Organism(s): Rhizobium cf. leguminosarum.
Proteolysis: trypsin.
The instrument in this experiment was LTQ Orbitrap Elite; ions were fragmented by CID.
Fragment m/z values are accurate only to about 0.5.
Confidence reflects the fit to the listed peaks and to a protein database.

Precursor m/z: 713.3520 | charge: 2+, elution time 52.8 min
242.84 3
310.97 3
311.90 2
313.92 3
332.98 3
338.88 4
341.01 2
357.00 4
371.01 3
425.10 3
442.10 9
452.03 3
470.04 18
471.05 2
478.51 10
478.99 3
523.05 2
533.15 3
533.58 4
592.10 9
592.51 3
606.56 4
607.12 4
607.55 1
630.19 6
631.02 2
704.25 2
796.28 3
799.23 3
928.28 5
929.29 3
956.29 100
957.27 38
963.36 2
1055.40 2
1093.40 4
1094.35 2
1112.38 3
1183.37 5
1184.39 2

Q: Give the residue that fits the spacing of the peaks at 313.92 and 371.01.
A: The residue matching the gap of 57.09 is glycine (G), residue mass 57.02.

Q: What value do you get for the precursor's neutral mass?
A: By the relation M = (m/z − 1.00728) × 2, M is 1424.689 Da.

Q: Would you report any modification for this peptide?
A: None.

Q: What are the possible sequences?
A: LEAGVPNDPAEWK (confidence 0.99)

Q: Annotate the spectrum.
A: 242.84 [b(2)]; 313.92 [b(3)]; 332.98 [y(2)]; 371.01 [b(4)]; 442.10 [a(5)]; 452.03 [b(5)-H2O]; 470.04 [b(5)]; 471.05 [b(5) iso1]; 478.51 [y(8)++]; 533.15 [y(4)]; 592.10 [y(11)++]; 630.19 [y(5)]; 631.02 [y(5) iso1]; 796.28 [b(8)]; 956.29 [y(8)]; 957.27 [y(8) iso1]; 1055.40 [y(9)]; 1093.40 [b(11)]; 1112.38 [y(10)]; 1183.37 [y(11)]; 1184.39 [y(11) iso1]